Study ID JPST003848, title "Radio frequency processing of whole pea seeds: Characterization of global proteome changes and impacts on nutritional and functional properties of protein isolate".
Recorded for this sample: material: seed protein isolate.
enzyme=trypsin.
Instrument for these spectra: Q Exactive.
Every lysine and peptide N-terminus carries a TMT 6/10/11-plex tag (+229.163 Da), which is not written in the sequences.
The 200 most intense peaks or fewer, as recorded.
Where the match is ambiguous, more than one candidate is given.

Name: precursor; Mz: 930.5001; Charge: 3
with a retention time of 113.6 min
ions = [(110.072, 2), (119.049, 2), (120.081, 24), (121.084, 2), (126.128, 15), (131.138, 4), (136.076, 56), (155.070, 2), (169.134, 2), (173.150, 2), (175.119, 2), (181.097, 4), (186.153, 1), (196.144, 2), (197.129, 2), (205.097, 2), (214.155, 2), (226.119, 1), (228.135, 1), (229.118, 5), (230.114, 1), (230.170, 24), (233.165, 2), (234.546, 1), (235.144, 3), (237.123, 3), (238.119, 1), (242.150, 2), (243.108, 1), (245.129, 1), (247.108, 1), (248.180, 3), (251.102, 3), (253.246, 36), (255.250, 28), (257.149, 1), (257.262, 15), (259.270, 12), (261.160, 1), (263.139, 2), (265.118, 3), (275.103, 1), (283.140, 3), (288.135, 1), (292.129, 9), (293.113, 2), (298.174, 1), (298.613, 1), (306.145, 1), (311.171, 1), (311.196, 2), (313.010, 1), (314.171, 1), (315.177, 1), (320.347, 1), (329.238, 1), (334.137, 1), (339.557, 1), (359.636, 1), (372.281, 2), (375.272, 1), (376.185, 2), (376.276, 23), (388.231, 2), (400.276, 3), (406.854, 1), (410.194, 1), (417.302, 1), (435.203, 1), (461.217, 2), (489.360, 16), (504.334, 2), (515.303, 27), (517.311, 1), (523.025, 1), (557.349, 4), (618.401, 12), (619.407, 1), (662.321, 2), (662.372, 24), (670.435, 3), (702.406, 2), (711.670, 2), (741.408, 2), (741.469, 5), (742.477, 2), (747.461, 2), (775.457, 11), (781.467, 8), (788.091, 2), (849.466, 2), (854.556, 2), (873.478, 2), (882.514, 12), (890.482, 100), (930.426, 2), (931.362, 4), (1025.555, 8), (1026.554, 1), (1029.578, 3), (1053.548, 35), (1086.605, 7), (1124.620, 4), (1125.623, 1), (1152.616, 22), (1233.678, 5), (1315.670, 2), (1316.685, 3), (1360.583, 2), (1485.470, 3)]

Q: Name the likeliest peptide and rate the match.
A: GLDFIDYVYQIFGFTYELK - secure

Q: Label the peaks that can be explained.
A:
  890.482 b6
  136.076 Y immonium
  1053.548 b7
  515.303 b3
  662.372 b4
  120.081 F immonium
  230.170 intact tag
  376.276 y1
  1152.616 b8
  489.360 y2
  126.128 reporter
  618.401 y3
  882.514 y5
  775.457 b5
  292.129 YQ internal
  1025.555 a7
  781.467 y4
  1086.605 y7
  1233.678 y8
  229.118 LD internal
  131.138 reporter
  1124.620 a8
  237.123 TY-CO internal
  1316.685 b9 iso1
  235.144 YV-CO internal
  1029.578 y6
  265.118 TY internal
  400.276 b2
  747.461 a5
  121.084 F immonium iso1
  263.139 YV internal
  1315.670 b9
  242.150 QI internal
  372.281 a2
  205.097 FG internal
  376.185 LDF internal
  293.113 YE internal
  214.155 QI-CO internal
  233.165 FI-CO internal
  261.160 FI internal
  275.103 YE-H2O internal
  288.135 GFT-H2O internal
  306.145 GFT internal
  247.108 TY-H2O internal
  1125.623 a8 iso1
  1026.554 a7 iso1
  619.407 y3 iso1

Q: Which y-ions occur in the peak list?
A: y1, y2, y3, y4, y5, y6, y7 and y8.